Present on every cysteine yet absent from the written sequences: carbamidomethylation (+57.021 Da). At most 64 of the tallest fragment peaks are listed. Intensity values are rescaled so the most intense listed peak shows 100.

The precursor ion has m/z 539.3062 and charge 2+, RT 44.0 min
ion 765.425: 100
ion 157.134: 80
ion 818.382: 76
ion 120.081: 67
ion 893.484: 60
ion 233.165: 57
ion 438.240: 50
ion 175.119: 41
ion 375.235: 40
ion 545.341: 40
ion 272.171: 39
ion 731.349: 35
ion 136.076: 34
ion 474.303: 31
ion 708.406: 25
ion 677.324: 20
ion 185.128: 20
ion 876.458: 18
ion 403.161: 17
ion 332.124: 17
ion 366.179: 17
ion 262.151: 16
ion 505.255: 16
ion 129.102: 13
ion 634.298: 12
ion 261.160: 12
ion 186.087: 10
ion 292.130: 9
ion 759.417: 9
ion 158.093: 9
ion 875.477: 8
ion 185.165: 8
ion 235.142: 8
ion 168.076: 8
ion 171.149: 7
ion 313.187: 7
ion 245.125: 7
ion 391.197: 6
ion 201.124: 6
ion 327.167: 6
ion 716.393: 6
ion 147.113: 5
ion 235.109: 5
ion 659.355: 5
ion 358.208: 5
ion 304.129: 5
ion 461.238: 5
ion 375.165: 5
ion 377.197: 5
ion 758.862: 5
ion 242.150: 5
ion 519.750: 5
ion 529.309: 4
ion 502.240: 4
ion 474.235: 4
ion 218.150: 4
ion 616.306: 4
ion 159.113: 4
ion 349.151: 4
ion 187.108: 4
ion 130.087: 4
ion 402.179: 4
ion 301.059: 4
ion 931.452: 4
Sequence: AIQGYAVLSR
Probability: 0.99
Other candidates: nothing close
Modified residues: none; Molecular formula: C48H80N14O14; Theoretical neutral mass: 1076.5978 Da; Explained intensity: 54%; Protein: Esterase LipC (lipC, P96402); Observed mass: 1076.598 Da
Identified fragments: 136.076 Y immonium, 157.134 a2, 158.093 y1-NH3, 175.119 y1, 185.128 b2, 186.087 internal QG, 201.124 internal LS, 235.109 internal YA, 242.150 internal IQ, 245.125 y2-NH3, 262.151 y2, 292.130 internal GYA, 313.187 b3, 349.151 internal QGY, 358.208 y3-NH3, 375.235 y3, 391.197 internal GYAV, 438.240 y8-H2O++, 474.303 y4, 545.341 y5, 708.406 y6, 765.425 y7, 875.477 y8-H2O, 876.458 y8-NH3, 893.484 y8

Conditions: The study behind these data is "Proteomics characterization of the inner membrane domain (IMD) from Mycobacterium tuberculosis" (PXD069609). The sample was sourced from Mycobacterium tuberculosis TBR27. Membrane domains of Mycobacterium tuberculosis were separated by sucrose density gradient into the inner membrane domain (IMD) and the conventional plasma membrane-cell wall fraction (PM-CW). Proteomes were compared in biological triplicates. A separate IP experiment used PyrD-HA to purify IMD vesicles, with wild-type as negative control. The sample: material: inner membrane domain fraction; medium: Middlebrook 7H9 with OADC. Proteins were subjected to digestion with trypsin. Instrument = Q Exactive.